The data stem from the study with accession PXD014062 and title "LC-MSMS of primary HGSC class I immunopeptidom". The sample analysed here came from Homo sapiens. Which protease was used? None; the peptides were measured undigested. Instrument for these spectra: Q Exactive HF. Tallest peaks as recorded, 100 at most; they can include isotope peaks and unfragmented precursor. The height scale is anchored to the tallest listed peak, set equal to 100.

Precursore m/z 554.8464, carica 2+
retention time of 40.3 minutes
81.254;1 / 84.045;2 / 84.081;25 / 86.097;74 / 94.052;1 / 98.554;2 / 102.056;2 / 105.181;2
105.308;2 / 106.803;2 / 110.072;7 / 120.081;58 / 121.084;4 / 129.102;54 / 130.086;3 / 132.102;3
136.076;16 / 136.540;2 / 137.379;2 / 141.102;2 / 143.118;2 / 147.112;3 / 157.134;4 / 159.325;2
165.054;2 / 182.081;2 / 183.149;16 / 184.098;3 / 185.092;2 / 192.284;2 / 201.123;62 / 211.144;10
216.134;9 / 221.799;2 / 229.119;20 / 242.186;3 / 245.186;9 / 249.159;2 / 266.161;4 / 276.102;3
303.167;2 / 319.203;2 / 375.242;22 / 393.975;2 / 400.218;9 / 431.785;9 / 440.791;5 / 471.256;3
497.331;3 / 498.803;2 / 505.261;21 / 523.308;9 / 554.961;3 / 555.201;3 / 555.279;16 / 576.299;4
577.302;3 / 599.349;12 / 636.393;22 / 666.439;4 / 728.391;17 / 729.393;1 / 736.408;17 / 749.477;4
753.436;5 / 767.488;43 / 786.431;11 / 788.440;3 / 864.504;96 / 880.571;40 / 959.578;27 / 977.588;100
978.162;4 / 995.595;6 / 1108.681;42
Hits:
1. DLLTRHKLL (prob. 99%)
Modified residues: none
Theoretical neutral mass: 1107.6764 Da
Error: +1.6 ppm
Protein: Calcium-binding protein 39 (CAB39, Q9Y376)
Protein positions: 190-198
Order not fixed by the main ion series: none
Ions assigned: 84.081 = immonium K-NH3; 86.097 = immonium L/I; 110.072 = immonium H; 132.102 = y1; 201.123 = a2; 229.119 = b2; 242.186 = int. KL; 245.186 = y2; 266.161 = int. HK; 375.242 = y6-H2O++; 431.785 = y7-H2O++; 440.791 = y7++; 497.331 = y8++; 523.308 = int. TRHK; 599.349 = b5; 666.439 = y5; 736.408 = b6; 749.477 = y6-H2O; 767.488 = y6; 864.504 = b7; 880.571 = y7; 959.578 = b8-H2O; 977.588 = b8; 1108.681 = prec